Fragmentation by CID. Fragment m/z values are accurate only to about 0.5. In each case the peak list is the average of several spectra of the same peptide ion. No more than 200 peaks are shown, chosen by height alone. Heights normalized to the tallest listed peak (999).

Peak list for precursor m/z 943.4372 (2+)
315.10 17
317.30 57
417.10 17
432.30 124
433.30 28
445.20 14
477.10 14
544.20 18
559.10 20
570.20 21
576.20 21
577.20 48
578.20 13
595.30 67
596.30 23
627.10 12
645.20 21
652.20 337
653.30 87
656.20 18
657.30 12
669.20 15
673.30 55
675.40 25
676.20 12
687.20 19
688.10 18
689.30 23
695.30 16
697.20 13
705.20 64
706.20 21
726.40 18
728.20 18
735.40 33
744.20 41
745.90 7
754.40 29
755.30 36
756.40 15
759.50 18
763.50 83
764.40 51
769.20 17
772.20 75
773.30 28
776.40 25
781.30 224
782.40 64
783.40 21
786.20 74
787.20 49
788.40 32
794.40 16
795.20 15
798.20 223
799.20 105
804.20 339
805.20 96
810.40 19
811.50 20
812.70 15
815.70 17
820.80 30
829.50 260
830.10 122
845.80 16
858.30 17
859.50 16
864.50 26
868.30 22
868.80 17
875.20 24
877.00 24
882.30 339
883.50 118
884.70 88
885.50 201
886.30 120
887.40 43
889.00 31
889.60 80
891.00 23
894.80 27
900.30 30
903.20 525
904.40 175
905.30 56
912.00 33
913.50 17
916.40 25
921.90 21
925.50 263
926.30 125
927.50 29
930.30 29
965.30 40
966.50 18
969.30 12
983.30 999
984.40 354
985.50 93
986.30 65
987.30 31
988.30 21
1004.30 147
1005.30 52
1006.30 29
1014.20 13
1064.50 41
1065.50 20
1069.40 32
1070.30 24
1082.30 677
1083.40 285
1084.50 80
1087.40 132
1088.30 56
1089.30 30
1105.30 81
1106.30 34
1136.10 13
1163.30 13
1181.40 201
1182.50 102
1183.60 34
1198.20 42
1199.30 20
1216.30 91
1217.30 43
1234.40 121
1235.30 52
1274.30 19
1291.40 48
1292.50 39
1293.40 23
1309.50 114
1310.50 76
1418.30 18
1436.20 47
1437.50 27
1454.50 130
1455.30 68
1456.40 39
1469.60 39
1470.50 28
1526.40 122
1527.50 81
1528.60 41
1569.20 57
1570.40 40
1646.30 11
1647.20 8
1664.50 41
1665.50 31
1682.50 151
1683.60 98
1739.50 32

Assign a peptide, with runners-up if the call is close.
DLMGC[+57.0215]QVVTTEGYDLGK - high

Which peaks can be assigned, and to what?
- 559.10: b5-H2O+
- 595.30: y5+
- 596.30: y5+ M+1
- 652.20: y6+
- 653.30: y6+ M+1
- 705.20: b6+
- 706.20: b6+ M+1
- 781.30: y7+
- 782.40: y7+ M+1
- 786.20: b7-H2O+
- 804.20: b7+
- 805.20: b7+ M+1
- 829.50: y15++
- 882.30: y8+
- 903.20: b8+
- 965.30: y9-H2O+
- 983.30: y9+
- 984.40: y9+ M+1
- 1004.30: b9+
- 1005.30: b9+ M+1
- 1082.30: y10+
- 1083.40: y10+ M+1
- 1087.40: b10-H2O+
- 1105.30: b10+
- 1106.30: b10+ M+1
- 1181.40: y11+
- 1182.50: y11+ M+1
- 1216.30: b11-H2O+
- 1234.40: b11+
- 1235.30: b11+ M+1
- 1291.40: b12+
- 1309.50: y12+
- 1310.50: y12+ M+1
- 1437.50: b13-NH3+
- 1454.50: b13+
- 1455.30: b13+ M+1
- 1469.60: y13+
- 1470.50: y13+ M+1
- 1664.50: b15-H2O+
- 1682.50: b15+
- 1683.60: b15+ M+1

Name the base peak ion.
For m/z 983.30, the assignment is y9+: the last 9 residues (TTEGYDLGK), charge 1+.

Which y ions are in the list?
y5, y6, y7, y8, y9, y10, y11, y12, y13 and y15.

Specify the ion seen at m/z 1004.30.
At m/z 1004.30: b9+, corresponding to the first 9 residues (DLMGCQVVT), charge 1+.